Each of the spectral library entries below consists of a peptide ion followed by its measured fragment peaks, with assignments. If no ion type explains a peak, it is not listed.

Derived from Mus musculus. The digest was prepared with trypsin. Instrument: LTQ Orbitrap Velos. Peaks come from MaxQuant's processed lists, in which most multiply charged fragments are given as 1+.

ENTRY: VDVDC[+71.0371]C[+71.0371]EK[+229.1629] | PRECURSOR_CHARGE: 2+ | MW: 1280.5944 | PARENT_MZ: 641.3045
mass/charge    Relative       Ion
============================================
102.0552       4              E immonium
187.1082       74             a2
188.1139       3              a2 13C
215.1031       94             b2
230.1706       49             whole tag
262.0864       24             int. DC[+71.0371]-28
290.0818       14             int. DC[+71.0371]
314.1704       4              b3
330.1311       9              int. DVD
376.2766       73             y1
429.2012       5              b4
487.3094       10             y2-18
505.3196       74             y2
679.3668       100            y3
853.4134       47             y4
968.4416       50             y5
ID confidence: very high, 99%

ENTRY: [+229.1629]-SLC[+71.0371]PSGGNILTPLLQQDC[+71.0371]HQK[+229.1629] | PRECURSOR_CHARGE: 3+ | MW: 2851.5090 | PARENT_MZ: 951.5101
mass/charge    Relative       Ion
============================================
211.1454       11             int. PL
376.2846       13             y1
430.2943       12             b2
504.3354       14             y2
604.3378       46             b3
650.3470       28             y8(2+)
805.9286       35             y11(2+)
930.4887       16             y5
1016.5182      76             b8
1058.5344      29             y6
1125.1008      14             y18(2+)
1129.6014      71             b9
1186.5909      28             y7
1242.6929      23             b10
1299.6689      14             y8
1343.7240      93             b11
1509.8142      100            y10
ID confidence: very high, 99%

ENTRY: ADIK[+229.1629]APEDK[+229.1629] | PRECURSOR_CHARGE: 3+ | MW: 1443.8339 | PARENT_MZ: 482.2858
mass/charge    Relative       Ion
============================================
159.0767       5              a2
187.0717       9              b2
199.1082       5              int. PE-28
201.1237       6              int. DI-28
227.1028       4              int. PE
229.1192       2              int. DI
230.1707       29             whole tag
300.1563       4              b3
342.1286       1              int. PED
350.1977       3              y4-18(2+)
364.7298       1              b5(2+)
376.2763       19             y1
394.7248       1              y5(2+)
429.3036       6              int. K[+229.1629]A
471.3502       10             int. IK[+229.1629]
491.3037       21             y2
542.3885       5              int. IK[+229.1629]A
564.3481       1              y6-18(2+)
586.3785       13             int. DIK[+229.1629]
602.3345       3              y3-18
620.3474       24             y3
629.4225       2              a4
657.4151       28             b4
699.3893       2              y4-18
700.4590       4              a5
717.4000       100            y4
728.4520       13             b5
788.4363       10             y5
1145.6956      12             y6
1258.7793      2              y7
ID confidence: very high, 99%

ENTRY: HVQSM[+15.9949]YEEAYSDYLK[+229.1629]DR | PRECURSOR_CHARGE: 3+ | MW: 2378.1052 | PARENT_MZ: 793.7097
mass/charge    Relative       Ion
============================================
110.0714       71             H immonium
136.0763       10             Y immonium
175.1192       21             y1
209.1400       100            a2
216.0973       4              int. QS
237.1349       78             b2
347.1840       20             b3-18
365.1926       10             b3
452.2261       5              b4
563.3164       4              y7(2+)
744.8879       5              y10(2+)
923.5550       20             y5
964.4489       4              y13(2+)
1038.5592      4              y6
1112.5236      4              y16-18(2+)
1125.6128      5              y7
1288.6648      4              y8
1780.8699      8              y12
1950.9338      26             y14-64
2014.9323      13             y14
2078.9912      55             y15-64
2124.9846      7              y15-18
2142.9966      41             y15
2178.0732      23             y16-64
2242.0508      7              y16
2379.1172      40             precursor
ID confidence: very high, 99%

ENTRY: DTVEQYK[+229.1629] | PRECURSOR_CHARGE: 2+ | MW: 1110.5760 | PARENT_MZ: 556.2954
mass/charge    Relative       Ion
============================================
101.0712       7              Q immonium
102.0553       10             E immonium
136.0760       16             Y immonium
173.1291       9              int. TV-28
183.1141       3              int. TV-18
189.0878       39             a2
199.0721       48             b2-18
201.1241       17             int. TV
217.0827       49             b2
229.1189       15             int. VE
230.1710       39             whole tag
240.0983       14             int. EQ-18
258.1091       6              int. EQ
288.1580       2              a3
298.1411       46             b3-18
316.1506       7              b3
357.1786       3              int. VEQ
376.2772       98             y1
445.1989       2              b4
539.3411       100            y2
649.3875       7              y3-18
650.3730       27             y3-17
667.4000       45             y3
778.4318       13             y4-18
779.4186       6              y4-17
796.4424       44             y4
895.5078       3              y5
ID confidence: very high, 98%

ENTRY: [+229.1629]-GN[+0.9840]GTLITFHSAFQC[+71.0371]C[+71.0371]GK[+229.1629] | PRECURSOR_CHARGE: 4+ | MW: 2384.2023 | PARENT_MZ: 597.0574
mass/charge    Relative       Ion
============================================
101.0712       8              Q immonium
110.0716       4              H immonium
120.0807       11             F immonium
230.1701       3              whole tag
304.1743       8              y3(2+)
376.2749       9              y1
402.2198       7              b2
433.2979       100            y2
560.2876       8              b4
607.3446       50             y3
621.3221       2              b10-17(2+)
629.8400       12             b10(2+)
673.3702       19             b5
730.3802       3              b12-17(2+)
781.3924       20             y4
786.4602       4              b6
794.4120       3              b13-17(2+)
800.3757       4              y11(2+)
881.4135       3              b14-17(2+)
887.5126       3              b7
1034.5684      4              b8
1171.6332      5              b9
1311.6904      16             b11-18
1329.7002      20             b11
1448.7738      6              a12
1476.7695      38             b12
1576.8311      6              a13
1604.8284      46             b13
1778.8812      7              b14
ID confidence: very high, 98%